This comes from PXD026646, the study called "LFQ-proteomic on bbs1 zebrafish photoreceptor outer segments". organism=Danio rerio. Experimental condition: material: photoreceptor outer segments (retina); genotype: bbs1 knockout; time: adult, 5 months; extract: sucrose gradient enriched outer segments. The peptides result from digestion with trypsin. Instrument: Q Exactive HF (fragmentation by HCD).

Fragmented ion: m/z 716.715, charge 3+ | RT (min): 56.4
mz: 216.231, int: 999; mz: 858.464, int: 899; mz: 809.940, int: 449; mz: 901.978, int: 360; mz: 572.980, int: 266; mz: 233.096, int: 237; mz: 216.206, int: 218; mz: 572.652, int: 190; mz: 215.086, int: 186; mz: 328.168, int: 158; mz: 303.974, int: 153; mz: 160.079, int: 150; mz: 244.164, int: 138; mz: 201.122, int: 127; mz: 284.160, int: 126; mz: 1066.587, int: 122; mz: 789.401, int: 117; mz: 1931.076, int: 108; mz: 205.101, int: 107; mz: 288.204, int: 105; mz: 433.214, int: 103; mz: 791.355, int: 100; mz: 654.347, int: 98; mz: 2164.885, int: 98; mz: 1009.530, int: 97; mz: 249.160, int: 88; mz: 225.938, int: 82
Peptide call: MTISPPPETKPTLTPSPEPK - probable
Chemical formula: C96H158N22O31S
Intensity explained: 51%
Organism: Danio rerio
Neutral mass: 2147.123 Da
Residues the ladder does not order: M1-T2, P6-K10, P11-T14, P15-E18, P19-K20
Fragment annotation: [(201.122, "internal-IS"), (205.101, "a2"), (215.086, "b2-18"), (233.096, "b2"), (244.164, "y2"), (328.168, "b3-18"), (433.214, "b4"), (654.347, "y6"), (809.940, "y15^2"), (858.464, "y16^2"), (901.978, "y17^2"), (1066.587, "y10")]